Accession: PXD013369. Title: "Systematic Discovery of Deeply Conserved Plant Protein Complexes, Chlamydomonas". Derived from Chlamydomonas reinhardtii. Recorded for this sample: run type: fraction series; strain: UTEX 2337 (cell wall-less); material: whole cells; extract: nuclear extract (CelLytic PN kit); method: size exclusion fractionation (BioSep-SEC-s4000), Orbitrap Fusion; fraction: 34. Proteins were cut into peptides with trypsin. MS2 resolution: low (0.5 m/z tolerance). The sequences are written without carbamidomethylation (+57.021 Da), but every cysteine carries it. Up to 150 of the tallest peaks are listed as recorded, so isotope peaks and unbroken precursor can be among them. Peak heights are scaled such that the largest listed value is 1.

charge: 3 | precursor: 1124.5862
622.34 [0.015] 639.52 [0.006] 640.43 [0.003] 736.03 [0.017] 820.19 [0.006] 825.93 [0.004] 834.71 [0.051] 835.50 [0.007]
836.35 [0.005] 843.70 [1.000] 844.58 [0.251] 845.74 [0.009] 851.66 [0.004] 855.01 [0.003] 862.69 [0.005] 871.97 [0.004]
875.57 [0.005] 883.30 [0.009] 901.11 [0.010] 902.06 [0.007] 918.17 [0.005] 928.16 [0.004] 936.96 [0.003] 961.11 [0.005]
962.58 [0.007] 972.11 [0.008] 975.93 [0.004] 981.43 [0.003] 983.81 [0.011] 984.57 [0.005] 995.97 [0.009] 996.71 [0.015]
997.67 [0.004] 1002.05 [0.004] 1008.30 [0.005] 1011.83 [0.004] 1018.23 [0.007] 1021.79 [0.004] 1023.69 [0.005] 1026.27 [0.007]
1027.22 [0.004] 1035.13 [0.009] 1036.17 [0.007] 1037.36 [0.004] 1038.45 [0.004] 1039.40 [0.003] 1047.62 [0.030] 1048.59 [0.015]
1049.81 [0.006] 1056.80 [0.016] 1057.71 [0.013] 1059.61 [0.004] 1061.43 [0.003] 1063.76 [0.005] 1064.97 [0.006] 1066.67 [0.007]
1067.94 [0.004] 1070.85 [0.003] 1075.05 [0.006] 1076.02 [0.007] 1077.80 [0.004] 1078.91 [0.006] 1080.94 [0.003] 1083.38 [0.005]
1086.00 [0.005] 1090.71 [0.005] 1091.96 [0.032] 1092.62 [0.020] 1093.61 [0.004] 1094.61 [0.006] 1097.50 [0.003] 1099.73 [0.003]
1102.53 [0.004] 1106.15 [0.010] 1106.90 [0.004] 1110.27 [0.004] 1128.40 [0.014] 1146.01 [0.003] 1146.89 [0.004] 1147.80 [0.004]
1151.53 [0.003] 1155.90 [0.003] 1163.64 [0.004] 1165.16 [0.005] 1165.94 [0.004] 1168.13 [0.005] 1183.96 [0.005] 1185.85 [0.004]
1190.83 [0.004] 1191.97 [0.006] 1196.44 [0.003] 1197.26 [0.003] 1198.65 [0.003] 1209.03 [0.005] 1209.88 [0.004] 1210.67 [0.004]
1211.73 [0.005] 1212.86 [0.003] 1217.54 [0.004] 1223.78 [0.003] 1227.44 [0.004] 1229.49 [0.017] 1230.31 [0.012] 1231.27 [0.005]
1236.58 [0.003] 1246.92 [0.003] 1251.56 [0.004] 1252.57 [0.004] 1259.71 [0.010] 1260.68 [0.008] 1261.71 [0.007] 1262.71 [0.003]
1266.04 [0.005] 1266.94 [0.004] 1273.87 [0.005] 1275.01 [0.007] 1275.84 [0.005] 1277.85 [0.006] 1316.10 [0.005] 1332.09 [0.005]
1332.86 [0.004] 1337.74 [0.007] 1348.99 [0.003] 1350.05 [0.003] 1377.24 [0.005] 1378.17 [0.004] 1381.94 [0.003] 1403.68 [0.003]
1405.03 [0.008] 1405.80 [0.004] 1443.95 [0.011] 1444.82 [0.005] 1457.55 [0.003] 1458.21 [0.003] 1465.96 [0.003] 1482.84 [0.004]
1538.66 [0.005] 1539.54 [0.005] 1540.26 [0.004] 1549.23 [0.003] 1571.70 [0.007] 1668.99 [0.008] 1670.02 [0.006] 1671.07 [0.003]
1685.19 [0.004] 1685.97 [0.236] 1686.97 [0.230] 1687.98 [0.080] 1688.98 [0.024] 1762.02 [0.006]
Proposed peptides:
* QAASKLRLDSFLVEQ(deam)IAAELAAVPSSAQDVSR, probability 0.20
* QAASKLRLDSFLVEQIAAELAAVPSSAQ(deam)DVSR, probability 0.20
* QAASKLRLDSFLVEQIAAELAAVPSSAQDVSR with an M+1 precursor, probability 0.05
* something unlisted, probability 0.55
Peak assignments (top candidate): none